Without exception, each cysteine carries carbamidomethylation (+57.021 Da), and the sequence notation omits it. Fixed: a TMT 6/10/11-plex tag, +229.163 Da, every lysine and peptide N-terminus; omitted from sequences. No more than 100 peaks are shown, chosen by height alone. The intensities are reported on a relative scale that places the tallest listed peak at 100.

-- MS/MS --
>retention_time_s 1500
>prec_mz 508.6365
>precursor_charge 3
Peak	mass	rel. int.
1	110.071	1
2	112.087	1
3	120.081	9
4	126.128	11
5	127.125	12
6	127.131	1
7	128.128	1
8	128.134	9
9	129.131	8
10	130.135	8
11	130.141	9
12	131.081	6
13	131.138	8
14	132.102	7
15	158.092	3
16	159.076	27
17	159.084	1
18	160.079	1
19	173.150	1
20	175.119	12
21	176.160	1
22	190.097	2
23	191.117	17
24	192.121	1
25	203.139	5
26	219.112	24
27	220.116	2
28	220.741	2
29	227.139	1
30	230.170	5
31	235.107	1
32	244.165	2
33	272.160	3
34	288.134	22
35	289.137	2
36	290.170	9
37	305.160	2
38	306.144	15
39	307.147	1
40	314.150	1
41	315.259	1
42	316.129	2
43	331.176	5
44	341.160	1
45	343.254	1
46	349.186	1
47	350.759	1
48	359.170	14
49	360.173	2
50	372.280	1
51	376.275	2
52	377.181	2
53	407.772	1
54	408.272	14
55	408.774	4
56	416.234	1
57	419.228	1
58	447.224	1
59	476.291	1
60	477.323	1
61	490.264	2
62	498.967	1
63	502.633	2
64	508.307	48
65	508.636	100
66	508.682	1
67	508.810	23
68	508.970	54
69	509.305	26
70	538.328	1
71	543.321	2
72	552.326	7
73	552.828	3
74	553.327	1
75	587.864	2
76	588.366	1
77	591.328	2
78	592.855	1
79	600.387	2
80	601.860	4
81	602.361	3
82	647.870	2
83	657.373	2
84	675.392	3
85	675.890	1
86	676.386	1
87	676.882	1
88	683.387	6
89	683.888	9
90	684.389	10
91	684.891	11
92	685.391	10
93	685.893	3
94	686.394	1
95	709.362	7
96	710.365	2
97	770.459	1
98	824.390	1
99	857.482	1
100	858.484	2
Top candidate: LKDGGSSVFR, very high, 99%
Mods: only the fixed ones
Molecular formula: C62[13C]8H116N16[15N]2O19
Share of listed intensity explained: 51%
Bonds covered: 6 of 9
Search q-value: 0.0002
Taxon: Oceanidesulfovibrio marinus
Stretches of unproven order: G4-S7
Annotated peaks: 112.087 R-NH3 immonium, 120.081 F immonium, 126.128 reporter, 127.125 reporter, 127.131 reporter, 128.128 reporter, 128.134 reporter, 129.131 reporter, 130.135 reporter, 130.141 reporter, 131.138 reporter, 158.092 y1-NH3, 175.119 y1, 230.170 cleaved tag, 305.160 y2-NH3, 315.259 a1, 343.254 b1, 350.759 b2++, 408.272 b3++, 408.774 b3++ isotope, 502.633 precursor-H2O+++, 508.636 precursor+++, 508.970 precursor+++ isotope, 509.305 precursor+++ 2nd isotope, 543.321 b7-H2O++, 552.326 b7++, 552.828 b7++ isotope, 553.327 b7++ 2nd isotope, 591.328 y9++, 592.855 b8-H2O++, 601.860 b8++, 602.361 b8++ isotope, 675.392 b9++, 675.890 b9++ isotope, 676.386 b9++ 2nd isotope, 676.882 b9++ 3rd isotope, 709.362 y7, 710.365 y7 isotope, 824.390 y8

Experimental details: In terms of species, the sample is from Oceanidesulfovibrio marinus. Conditions of this sample: run type: fraction series; strain: CS1; material: cells. Proteolysis was carried out with trypsin. Spectra were acquired by HCD fragmentation; the instrument was Q Exactive Plus.